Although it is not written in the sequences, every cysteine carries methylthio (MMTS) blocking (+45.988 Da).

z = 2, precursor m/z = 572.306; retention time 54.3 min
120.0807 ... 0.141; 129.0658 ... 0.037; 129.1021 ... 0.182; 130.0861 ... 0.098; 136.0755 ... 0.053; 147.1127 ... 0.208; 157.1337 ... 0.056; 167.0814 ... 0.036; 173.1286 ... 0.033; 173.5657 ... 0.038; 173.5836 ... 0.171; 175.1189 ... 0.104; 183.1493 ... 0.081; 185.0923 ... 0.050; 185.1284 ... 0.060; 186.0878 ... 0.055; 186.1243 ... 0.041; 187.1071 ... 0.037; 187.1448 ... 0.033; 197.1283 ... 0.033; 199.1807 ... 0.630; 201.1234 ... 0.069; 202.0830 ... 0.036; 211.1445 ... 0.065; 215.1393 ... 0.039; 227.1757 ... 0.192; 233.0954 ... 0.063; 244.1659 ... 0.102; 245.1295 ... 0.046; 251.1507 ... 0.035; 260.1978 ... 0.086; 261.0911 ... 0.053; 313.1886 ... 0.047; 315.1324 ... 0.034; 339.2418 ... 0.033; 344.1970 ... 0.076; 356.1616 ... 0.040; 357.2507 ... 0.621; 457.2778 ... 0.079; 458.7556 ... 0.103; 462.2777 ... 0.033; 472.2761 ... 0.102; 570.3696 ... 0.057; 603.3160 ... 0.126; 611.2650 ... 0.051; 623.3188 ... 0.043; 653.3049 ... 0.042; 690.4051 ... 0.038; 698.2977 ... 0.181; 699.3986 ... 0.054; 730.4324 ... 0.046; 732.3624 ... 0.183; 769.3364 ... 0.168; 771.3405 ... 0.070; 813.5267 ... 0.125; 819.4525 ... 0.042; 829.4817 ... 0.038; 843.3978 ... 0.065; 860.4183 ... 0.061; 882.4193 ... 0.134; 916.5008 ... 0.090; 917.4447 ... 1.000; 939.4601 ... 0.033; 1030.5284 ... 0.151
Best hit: LLGQEMDPLK
Conf.: 0.99
Close rivals: none
Modified residues: none | Cleavages seen: 9 of 9 | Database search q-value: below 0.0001 | Source protein: Kynurenine--oxoglutarate transaminase 1 (Kyat1, Q8BTY1) | Species: Mus musculus | Measured neutral mass: 1142.597 Da
Annotated peaks: y1 = 147.1127 | y2 = 260.1978 | y3 = 357.2507 | y4 = 472.2761 | y5 = 603.3160 | y6 = 732.3624 | y7 = 860.4183 | y8 = 917.4447 | y9 = 1030.5284 | b2 = 227.1757 | y1-H2O = 129.1021 | y1-NH3 = 130.0861 | y3-H2O = 339.2418 | y7-NH3 = 843.3978 | a2 = 199.1807 | internal PL-CO = 183.1493 | internal GQ = 186.0878 | internal PL = 211.1445 | internal EM-CO = 233.0954 | internal EM = 261.0911 | internal GQE = 315.1324

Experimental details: Species: Mus musculus. Recorded for this sample: material: lacrimal gland; strain: BALB/c; health: healthy control; time: 38 weeks of age; extract: urea lysate, S-Trap tryptic digest. Digested with trypsin. Fragmentation: HCD; instrument: Orbitrap Fusion ETD.